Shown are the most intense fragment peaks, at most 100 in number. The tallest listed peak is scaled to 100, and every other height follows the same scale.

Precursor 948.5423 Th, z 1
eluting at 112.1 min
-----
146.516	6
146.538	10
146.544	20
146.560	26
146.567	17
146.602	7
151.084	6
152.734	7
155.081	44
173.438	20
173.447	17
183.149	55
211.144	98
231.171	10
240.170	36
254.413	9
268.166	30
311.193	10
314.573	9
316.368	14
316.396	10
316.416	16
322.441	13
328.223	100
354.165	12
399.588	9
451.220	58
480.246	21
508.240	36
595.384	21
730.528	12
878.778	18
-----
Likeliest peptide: (-17.03)-QELPGLPLV 0.99
Calculated monoisotopic mass: 947.5328 Da; Matched intensity: 37%; Source protein: Protein SON (SON, P18583); Protein positions: 477-485; Order not shown by the fragments: Q1-L3, L8-V9
Ion assignments: 231.171: y2; 268.166: internal LPG; 328.223: y3; 354.165: b3; 451.220: b4; 480.246: a5; 508.240: b5; 595.384: y6

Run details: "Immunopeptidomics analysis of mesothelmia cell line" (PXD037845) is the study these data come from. Source organism: Homo sapiens. Undigested sample; no protease applied. The instrument in this experiment was Orbitrap Fusion.